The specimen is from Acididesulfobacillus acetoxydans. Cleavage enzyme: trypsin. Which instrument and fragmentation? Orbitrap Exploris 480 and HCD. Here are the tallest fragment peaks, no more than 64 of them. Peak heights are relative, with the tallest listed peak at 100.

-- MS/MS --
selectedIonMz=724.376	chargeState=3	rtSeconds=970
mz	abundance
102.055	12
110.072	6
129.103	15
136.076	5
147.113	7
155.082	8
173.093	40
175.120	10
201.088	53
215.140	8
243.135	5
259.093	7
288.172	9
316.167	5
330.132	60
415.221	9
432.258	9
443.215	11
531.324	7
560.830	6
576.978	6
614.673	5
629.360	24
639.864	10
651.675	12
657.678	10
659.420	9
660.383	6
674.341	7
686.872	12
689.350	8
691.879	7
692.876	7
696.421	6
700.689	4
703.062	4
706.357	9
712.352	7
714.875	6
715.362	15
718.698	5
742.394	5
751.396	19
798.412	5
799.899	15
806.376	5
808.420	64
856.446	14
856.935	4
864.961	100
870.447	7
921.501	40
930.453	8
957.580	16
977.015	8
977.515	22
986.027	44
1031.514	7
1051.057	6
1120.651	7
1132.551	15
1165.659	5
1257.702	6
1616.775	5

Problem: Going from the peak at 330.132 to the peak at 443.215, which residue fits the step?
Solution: Difference 113.083, in line with leucine or isoleucine (L/I) (residue mass 113.084).

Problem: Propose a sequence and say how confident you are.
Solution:
1. AEEILNEDHYGLQKVKER - high

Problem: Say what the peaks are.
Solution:
  864.961 y14 2+
  808.420 y13 2+
  330.132 b3
  201.088 b2
  986.027 y16 2+
  921.501 y15 2+
  173.093 a2
  629.360 y10 2+
  977.515 y16-NH3 2+
  751.396 y12 2+
  957.580 y8
  799.899 y13-NH3 2+
  856.446 y14-NH3 2+
  686.872 y11 2+
  102.055 E immonium
  443.215 b4
  175.120 y1
  415.221 a4
  659.420 y5
  432.258 y3
  215.140 int. EI-CO
  977.015 y16-H2O 2+
  1120.651 y9
  870.447 b15 2+
  531.324 y4
  259.093 int. EE
  1257.702 y10
  110.072 H immonium
  560.830 y9 2+
  718.698 parent-NH3 3+
  243.135 int. EI
  614.673 y15 3+
  136.076 Y immonium
  742.394 y12-H2O 2+